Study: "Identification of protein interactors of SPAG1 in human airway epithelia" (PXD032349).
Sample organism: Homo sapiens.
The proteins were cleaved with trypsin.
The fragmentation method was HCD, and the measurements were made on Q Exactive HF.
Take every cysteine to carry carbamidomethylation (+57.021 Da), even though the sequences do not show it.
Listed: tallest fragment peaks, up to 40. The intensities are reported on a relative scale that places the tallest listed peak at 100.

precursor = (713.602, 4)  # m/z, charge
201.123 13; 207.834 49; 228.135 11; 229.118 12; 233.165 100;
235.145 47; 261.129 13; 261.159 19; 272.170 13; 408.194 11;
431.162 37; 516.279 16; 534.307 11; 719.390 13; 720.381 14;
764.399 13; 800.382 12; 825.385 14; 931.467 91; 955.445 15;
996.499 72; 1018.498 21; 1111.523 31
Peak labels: 272.17 -> y2+ +PR, 534.31 -> y4+ +YV, 719.39 -> y6+ +GQ, 931.47 -> y8+ +PD, 1018.50 -> y9+ +S, 261.16 -> b2+ +FI, 408.19 -> b3+ +M[Oxidation], 233.17 -> a2+, 201.12 -> int LS, 228.14 -> int LN, 261.13 -> int IM[Oxidation]
Interpretation: FIM[Oxidation]LNLM[Oxidation]HETTDKNLSPDGQYVPR (prob. 0.90)
PTMs: oxidation on M3 and oxidation on M7; Calculated monoisotopic mass: 2850.3681 Da; Intensity explained: 49%; Protein match: Anterior gradient protein 3 (AGR3, Q8TD06); Position in protein: 95-118; Organism: Homo sapiens; Observed mass: 2850.379 Da